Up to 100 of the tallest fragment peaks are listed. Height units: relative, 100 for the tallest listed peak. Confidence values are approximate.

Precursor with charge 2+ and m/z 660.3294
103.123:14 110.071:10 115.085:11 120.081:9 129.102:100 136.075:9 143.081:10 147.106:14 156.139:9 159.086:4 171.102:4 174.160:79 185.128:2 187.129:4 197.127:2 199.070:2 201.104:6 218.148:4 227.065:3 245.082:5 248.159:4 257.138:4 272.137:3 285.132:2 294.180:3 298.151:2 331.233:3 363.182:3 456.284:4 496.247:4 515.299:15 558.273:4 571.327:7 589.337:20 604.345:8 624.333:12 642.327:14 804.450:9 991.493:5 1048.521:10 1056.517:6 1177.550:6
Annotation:
- 115.085: a2
- 129.102: y1-H2O
- 143.081: b2
- 218.148: y2
- 331.233: y3
- 604.345: y5
- 804.450: y7
- 1048.521: y9
- 1177.550: y10
Leading candidate: AAEDESLAW(ox)LAK - about even, 40%

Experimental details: Digested with trypsin.